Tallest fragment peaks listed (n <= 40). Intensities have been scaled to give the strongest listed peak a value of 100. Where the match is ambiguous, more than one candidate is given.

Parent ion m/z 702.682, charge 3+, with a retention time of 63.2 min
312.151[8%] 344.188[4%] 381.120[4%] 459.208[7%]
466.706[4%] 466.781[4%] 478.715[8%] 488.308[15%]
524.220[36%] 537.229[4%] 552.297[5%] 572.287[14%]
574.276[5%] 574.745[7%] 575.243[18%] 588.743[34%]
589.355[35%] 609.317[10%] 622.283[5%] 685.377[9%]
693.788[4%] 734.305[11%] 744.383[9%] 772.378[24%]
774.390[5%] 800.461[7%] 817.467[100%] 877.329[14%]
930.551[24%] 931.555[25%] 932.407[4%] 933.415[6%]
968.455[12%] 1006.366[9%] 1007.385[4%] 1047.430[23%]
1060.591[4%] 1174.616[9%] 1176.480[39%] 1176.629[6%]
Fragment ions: y4 = 488.308, y5 +T = 589.355, y7 +DL = 817.467, y8 +I = 930.551, y10 +DE = 1174.616, y16(2+) = 968.455, b4 = 552.297, b5 +G = 609.317, b6 +Y = 772.378, b7 +C[+57.0215] = 932.407, b7(2+) = 466.706, b8 +D = 1047.430, b8(2+) = 524.220, b9 +E = 1176.480, b9(2+) = 588.743, b11-H2O(2+) = 693.788, a6 = 744.383, int GYC[+57.0215] = 381.120, int DLTE = 459.208, y8 13C = 931.555
Best match: [+57.0215]-IPHFGYC[+57.0215]DEIDLTELVK
Estimated probability: 55%
Next best: IPH[+57.0215]FGYC[+57.0215]DEIDLTELVK (confidence 20%)
Neutral mass: 2105.024 Da

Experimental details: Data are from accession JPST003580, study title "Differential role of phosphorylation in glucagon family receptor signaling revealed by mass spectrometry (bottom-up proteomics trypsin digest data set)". Organism(s): Homo sapiens. Recorded for this sample: strain: FreeStyle 293-F; material: cells; treatment: vehicle (DMSO); time: 10 min. Proteolytic enzyme: trypsin.